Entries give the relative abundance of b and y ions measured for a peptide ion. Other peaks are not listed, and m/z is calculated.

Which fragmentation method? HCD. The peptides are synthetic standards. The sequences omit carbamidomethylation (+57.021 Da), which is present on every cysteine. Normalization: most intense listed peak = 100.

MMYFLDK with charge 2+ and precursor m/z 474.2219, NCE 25
816.396, 56 (y6)
685.356, 100 (y5)
573.220, 1 (b4)
522.292, 16 (y4)
426.152, 3 (b3)
408.702, 2 (y6^2+)
375.224, 11 (y3)
343.181, 2 (y5^2+)
263.088, 20 (b2)
262.140, 10 (y2)
147.113, 4 (y1)

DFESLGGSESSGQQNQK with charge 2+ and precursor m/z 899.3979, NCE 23
1406.651, 21 (y14)
1319.619, 16 (y13)
1206.535, 100 (y12)
1149.513, 33 (y11)
1092.492, 18 (y10)
1005.460, 23 (y9)
922.379, 7 (b9)
876.417, 31 (y8)
789.385, 24 (y7)
768.350, 13 (y15^2+)
706.304, 9 (b7)
703.829, 22 (y14^2+)
702.353, 19 (y6)
660.313, 11 (y13^2+)
649.283, 11 (b6)
645.331, 5 (y5)
592.261, 14 (b5)
575.260, 4 (y11^2+)
517.273, 9 (y4)
479.177, 22 (b4)
392.145, 22 (b3)
389.214, 11 (y3)
275.171, 5 (y2)
263.103, 20 (b2)
147.113, 3 (y1)

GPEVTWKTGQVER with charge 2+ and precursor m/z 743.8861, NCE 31
1332.691, 10 (y11)
1312.653, 5 (b12)
1203.648, 16 (y10)
1183.611, 1 (b11)
1104.580, 100 (y9)
1084.542, 2 (b10)
1003.532, 77 (y8)
956.484, 1 (b9)
899.462, 8 (b8)
817.453, 82 (y7)
798.414, 5 (b7)
715.375, 12 (y12^2+)
689.358, 76 (y6)
670.320, 12 (b6)
666.849, 7 (y11^2+)
602.328, 35 (y10^2+)
588.310, 32 (y5)
552.793, 15 (y9^2+)
531.289, 5 (y4)
502.270, 5 (y8^2+)
484.240, 21 (b5)
409.230, 4 (y7^2+)
403.230, 6 (y3)
383.193, 21 (b4)
304.162, 5 (y2)
284.124, 71 (b3)
175.119, 20 (y1)
155.081, 22 (b2)